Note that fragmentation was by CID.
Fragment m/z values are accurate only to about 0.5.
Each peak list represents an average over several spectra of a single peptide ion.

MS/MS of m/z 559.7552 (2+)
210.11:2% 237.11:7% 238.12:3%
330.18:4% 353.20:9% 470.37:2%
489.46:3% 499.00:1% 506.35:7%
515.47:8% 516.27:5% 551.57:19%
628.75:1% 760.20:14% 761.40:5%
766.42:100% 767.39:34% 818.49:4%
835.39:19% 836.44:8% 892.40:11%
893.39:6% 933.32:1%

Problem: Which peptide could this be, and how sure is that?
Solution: KGS[+79.9663]PYFPSR [0.99]

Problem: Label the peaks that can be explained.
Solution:
y4+	506.35
y6+	766.42
b3+	353.20
b6+	760.20
y4-NH3+	489.46
y7-H3PO4+	835.39
y8-H3PO4+	892.40
b5-H3PO4+	515.47
y6+ iso1	767.39
y7-H3PO4+ iso1	836.44
y8-H3PO4+ iso1	893.39

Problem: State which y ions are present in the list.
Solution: y4 and y6.

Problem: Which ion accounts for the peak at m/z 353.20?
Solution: The ion observed at m/z 353.20 is b3+. It represents the first 3 residues (KGS), charge 1+.